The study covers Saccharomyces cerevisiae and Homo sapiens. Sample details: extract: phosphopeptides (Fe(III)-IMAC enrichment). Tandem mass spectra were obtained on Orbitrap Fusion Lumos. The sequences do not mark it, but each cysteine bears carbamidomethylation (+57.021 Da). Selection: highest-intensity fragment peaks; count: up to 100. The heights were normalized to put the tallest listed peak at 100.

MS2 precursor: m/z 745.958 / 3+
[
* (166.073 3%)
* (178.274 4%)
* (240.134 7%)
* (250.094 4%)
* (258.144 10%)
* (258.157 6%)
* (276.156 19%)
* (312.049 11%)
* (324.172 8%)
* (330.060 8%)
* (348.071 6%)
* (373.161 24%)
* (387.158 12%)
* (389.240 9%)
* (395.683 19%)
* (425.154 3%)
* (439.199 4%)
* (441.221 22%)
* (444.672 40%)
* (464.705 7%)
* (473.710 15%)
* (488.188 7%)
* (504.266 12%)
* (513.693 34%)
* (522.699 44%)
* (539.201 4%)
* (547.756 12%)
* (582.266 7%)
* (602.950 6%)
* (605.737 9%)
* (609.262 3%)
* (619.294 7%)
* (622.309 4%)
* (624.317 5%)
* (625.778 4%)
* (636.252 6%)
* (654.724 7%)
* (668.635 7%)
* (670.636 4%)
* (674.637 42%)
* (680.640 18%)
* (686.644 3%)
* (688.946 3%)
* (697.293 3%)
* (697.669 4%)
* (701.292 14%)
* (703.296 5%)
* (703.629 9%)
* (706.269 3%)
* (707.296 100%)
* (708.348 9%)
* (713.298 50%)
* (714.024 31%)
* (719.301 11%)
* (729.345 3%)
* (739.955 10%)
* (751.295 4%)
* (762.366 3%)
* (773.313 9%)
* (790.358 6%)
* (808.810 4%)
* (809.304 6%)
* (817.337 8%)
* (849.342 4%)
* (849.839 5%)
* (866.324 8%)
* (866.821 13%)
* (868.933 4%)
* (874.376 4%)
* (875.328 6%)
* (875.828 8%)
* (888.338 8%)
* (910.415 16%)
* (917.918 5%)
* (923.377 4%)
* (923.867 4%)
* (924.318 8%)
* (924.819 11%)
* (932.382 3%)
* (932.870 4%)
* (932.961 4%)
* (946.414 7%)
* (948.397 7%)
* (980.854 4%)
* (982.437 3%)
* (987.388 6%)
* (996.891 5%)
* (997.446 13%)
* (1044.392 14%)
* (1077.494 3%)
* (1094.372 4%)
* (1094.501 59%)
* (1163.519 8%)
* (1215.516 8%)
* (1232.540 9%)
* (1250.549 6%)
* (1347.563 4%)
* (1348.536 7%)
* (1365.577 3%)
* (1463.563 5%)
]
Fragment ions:
ion	m/z
y2+	276.156
y3+	389.240
y4+	504.266
y5+	619.294
y7+	910.415
y8+	997.446
y9+	1094.501
y9++	547.756
y11+	1348.536
y12+	1463.563
y14++	849.342
b2+	258.157
b3+	425.154
b4+	539.201
b5+	636.252
b6+	773.313
b6++	387.158
b7+	888.338
b7++	444.672
b8++	488.188
b15++	924.318
b16++	980.854
y2-H2O+	258.144
y6-H2O+	729.345
y10-H3PO4+	1163.519
y10-H3PO4++	582.266
y11-H3PO4+	1250.549
y11-H3PO4++	625.778
y12-H3PO4+	1365.577
b4-H3PO4+	441.221
b7-H3PO4+	790.358
b7-H3PO4++	395.683
b8-H3PO4++	439.199
b9-H3PO4+	1044.392
b9-H3PO4++	522.699
b11-H2O++	654.724
b15-H3PO4++	875.328
precursor-H3PO4+++	713.298
precursor-H2O+++	739.955
internal PSYQDD	706.269
y14++ 13C	849.839
b15-H3PO4++ 13C	875.828
b15++ 13C	924.819
Likeliest peptide: TRS(+79.97)NPHDSS(+79.97)PSYQDDLEK, probable, 85% / T(+79.97)RSNPHDSS(+79.97)PSYQDDLEK, outside chance, 10%
These differ only in where the modification sits.
Chemical formula: C85H132N26O41P2; Calculated mass: 2234.8519 Da; Share of listed intensity explained: 48%; Observed mass: 2234.852 Da; Order not shown by the fragments: T1-R2, Y12-Q13, E17-K18